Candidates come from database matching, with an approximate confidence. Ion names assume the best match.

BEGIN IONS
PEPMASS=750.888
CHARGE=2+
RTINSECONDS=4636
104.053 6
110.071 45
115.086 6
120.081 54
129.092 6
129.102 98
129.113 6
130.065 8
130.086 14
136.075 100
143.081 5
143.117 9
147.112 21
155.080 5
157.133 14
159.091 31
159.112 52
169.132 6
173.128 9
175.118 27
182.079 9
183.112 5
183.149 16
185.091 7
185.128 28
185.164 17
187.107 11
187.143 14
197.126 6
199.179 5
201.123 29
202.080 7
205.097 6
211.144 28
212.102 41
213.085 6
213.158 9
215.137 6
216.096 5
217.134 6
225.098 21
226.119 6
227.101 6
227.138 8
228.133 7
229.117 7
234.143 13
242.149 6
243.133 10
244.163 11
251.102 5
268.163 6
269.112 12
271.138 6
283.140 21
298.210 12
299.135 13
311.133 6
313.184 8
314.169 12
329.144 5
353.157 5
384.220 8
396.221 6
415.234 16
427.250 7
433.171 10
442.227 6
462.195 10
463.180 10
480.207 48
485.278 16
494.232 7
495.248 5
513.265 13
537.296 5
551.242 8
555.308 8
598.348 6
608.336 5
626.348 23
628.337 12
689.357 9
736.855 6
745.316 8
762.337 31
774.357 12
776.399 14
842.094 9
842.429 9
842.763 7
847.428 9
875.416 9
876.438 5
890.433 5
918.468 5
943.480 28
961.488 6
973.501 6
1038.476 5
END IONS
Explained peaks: [(182.079, "y1"), (269.112, "y2"), (480.207, "y4"), (551.242, "y5"), (762.337, "y7"), (875.416, "y8"), (185.128, "b2"), (298.210, "b3"), (427.250, "b4"), (555.308, "b6"), (626.348, "b7"), (251.102, "y2-H2O"), (462.195, "y4-H2O"), (463.180, "y4-NH3"), (745.316, "y7-NH3"), (537.296, "b6-H2O"), (608.336, "b7-H2O"), (157.133, "a2"), (598.348, "a7"), (242.149, "GAL internal"), (283.140, "PNA internal"), (299.135, "PNS internal"), (313.184, "AGAL internal"), (314.169, "LEA internal"), (329.144, "EAGA internal"), (396.221, "ALPN internal"), (494.232, "PNAPN internal"), (136.075, "Y immonium")]
Leading candidate: ALLEAGALPNAPNSY
Certainty: high
Mods: none | Explained intensity: 31% | Backbone bonds with an ion: 10 of 14 | Taxon: Homo sapiens | Specificity: one end was not made by the enzyme

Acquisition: The sample is from Homo sapiens. Experimental condition: strain: HEK293; material: cell lysate; extract: GFP-Trap affinity pull-down. Protease for the digest: trypsin. The mass spectrometer used was Q Exactive HF-X, with HCD as the fragmentation method.